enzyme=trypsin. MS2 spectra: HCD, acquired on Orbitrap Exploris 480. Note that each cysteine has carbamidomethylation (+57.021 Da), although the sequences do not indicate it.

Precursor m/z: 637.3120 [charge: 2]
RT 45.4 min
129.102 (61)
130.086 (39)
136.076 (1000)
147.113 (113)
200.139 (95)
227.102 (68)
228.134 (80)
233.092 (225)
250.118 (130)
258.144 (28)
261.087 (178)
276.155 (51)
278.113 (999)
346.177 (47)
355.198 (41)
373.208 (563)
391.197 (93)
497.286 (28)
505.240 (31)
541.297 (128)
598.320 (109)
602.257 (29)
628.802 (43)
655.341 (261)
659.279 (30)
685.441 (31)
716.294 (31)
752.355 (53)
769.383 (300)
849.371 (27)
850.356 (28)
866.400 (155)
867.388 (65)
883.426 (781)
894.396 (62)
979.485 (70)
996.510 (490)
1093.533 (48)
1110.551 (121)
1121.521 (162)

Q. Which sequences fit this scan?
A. YNINNGGPAPEK 99%

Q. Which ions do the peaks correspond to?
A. 147.113 y1; 276.155 y2; 373.208 y3; 541.297 y5; 598.320 y6; 655.341 y7; 769.383 y8; 883.426 y9; 996.510 y10; 1110.551 y11; 278.113 b2; 391.197 b3; 505.240 b4; 129.102 y1-H2O; 130.086 y1-NH3; 258.144 y2-H2O; 355.198 y3-H2O; 752.355 y8-NH3; 866.400 y9-NH3; 979.485 y10-NH3; 1093.533 y11-NH3; 261.087 b2-NH3; 602.257 b5-NH3; 659.279 b6-NH3; 716.294 b7-NH3; 250.118 a2; 628.802 p-NH3^2; 200.139 int NI-CO; 227.102 int PE; 228.134 int NI; 136.076 imm. Y

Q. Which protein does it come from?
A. phosphoglucomutase (alpha-D-glucose-1,6-bisphosphate-dependent) (pgm, Q1MBS6, Rhizobium johnstonii), residues 126 to 137; number of other genes with the same peptide: 15.

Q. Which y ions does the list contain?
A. y1, y2, y3, y5, y6, y7, y8, y9, y10 and y11.

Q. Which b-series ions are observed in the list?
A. b2, b3 and b4.